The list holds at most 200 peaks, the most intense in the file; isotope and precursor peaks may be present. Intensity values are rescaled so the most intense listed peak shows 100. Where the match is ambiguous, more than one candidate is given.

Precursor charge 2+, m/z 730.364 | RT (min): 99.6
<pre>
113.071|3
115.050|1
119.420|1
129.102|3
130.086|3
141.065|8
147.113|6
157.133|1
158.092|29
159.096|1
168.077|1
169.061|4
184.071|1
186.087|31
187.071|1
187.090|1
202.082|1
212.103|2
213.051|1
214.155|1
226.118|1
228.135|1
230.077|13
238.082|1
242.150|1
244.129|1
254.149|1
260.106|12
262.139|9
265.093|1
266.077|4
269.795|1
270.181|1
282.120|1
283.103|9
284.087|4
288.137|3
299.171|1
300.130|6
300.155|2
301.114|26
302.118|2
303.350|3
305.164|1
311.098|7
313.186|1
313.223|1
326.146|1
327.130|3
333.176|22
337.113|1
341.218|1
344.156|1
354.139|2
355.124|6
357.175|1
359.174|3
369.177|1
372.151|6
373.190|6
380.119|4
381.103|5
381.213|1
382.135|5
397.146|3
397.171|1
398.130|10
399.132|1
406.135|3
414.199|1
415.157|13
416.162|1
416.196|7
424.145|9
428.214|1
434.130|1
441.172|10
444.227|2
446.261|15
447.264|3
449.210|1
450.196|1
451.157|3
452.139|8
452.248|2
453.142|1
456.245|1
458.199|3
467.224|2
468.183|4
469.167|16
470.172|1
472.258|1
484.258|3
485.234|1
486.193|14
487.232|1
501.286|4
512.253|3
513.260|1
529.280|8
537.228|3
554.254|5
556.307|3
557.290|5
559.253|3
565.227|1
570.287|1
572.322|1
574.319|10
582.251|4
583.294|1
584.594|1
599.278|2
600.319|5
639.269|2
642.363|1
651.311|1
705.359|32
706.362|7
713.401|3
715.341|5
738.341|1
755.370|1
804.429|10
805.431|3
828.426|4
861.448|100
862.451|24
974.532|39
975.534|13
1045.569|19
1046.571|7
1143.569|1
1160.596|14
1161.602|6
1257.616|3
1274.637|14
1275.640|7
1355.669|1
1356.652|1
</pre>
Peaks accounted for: y1-H2O at 129.102, y1-NH3 at 130.086, y1 at 147.113, a2 at 158.092, a2 13C at 159.096, b2-H2O at 168.077, b2-NH3 at 169.061, b2 at 186.087, int(DA) at 187.071, b2 13C at 187.090, int(ND-CO) at 202.082, int(QI-CO) at 214.155, int(ND) at 230.077, int(QI) at 242.150, y2-H2O at 244.129, int(MQ) at 260.106, y2 at 262.139, int(IGV) at 270.181, b3-H2O at 282.120, b3-NH3 at 283.103, int(GVM) at 288.137, b3 at 300.130, int(DAI) at 300.155, int(AND) at 301.114, int(AND) 13C at 302.118, int(QIA) at 313.186, y3 at 333.176, int(AIGV) at 341.218, int(DAIG) at 357.175, int(VMQ) at 359.174, int(ANDA) at 372.151, int(MQI) at 373.190, b4-H2O at 397.146, b4-NH3 at 398.130, b4-NH3 13C at 399.132, int(NDAI) at 414.199, b4 at 415.157, b4 13C at 416.162, int(GVMQ) at 416.196, int(QIAD) at 428.214, int(MQIA) at 444.227, y4 at 446.261, y4 13C at 447.264, a5 at 458.199, b5-H2O at 468.183, b5-NH3 at 469.167, b5-NH3 13C at 470.172, int(VMQI) at 472.258, b5 at 486.193, y5-H2O at 556.307, y5-NH3 at 557.290, y5 at 574.319, b6-NH3 at 582.251, b6 at 599.278, b7-NH3 at 639.269, y6 at 705.359, y6 13C at 706.362, b8-NH3 at 738.341, b8 at 755.370, y7 at 804.429, y7 13C at 805.431, y8 at 861.448, y8 13C at 862.451, y9 at 974.532, y9 13C at 975.534, y10 at 1045.569, y10 13C at 1046.571, y11-NH3 at 1143.569, y11 at 1160.596, y11 13C at 1161.602, y12-NH3 at 1257.616, y12 at 1274.637, y12 13C at 1275.640
Top candidate: NANDAIGVMQIADK
Chance of being right: 99%
Other candidates: none close
Calculated monoisotopic mass: 1458.7137 Da | Intensity explained: 78% | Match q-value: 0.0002 | Precursor neutral mass: 1458.713 Da | Residues the ladder does not order: N1-A2

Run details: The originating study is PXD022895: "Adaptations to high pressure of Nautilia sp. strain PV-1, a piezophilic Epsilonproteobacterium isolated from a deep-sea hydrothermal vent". The biological material was derived from Nautilia sp. PV-1. Recorded for this sample: strain: PV-1; material: cells; genome: NZ_CP026530. Peptides were generated by digestion with trypsin. The measurements were made on Q Exactive HF.